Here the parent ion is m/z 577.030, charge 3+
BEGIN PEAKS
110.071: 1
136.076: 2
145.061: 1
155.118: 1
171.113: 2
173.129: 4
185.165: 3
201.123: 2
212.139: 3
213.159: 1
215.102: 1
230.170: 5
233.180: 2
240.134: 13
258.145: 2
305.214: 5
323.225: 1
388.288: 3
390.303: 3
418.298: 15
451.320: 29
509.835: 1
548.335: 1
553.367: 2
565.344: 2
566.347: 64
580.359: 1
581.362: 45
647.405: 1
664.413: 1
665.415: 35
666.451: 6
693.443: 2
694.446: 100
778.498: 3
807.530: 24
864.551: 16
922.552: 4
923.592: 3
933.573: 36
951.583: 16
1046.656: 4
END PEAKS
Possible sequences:
1. [TMTpro]-IYIIGSLVDK[TMTpro]: 99%
Modified residues: a TMTpro tag on the N-terminus and a TMTpro tag on K10 | Matched intensity: 95% | Bonds covered: 9 of 9 | Organism: Python bivittatus
Ion assignments:
451.320: y1
566.347: y2
665.415: y3
778.498: y4
922.552: y6
418.298: b1
581.362: b2
694.446: b3
807.530: b4
864.551: b5
951.583: b6
548.335: y2-H2O
647.405: y3-H2O
933.573: b6-H2O
1046.656: b7-H2O
390.303: a1
553.367: a2
666.451: a3
923.592: a6
145.061: internal GS
171.113: internal IG
173.129: internal SL-CO
185.165: internal LV-CO
201.123: internal SL
213.159: internal LV
215.102: internal VD
240.134: internal IGS-H2O
258.145: internal IGS
136.076: immonium Y
305.214: tag ion

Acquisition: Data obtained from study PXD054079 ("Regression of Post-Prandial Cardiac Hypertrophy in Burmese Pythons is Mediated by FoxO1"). Biological source: Python bivittatus. The sample: material: heart ventricle tissue; mixed: pooled feeding timepoints (TMT multiplex). enzyme=trypsin. Measured on Q Exactive HF-X. Fragments with a clear isotope pattern were recalculated as singly charged ions.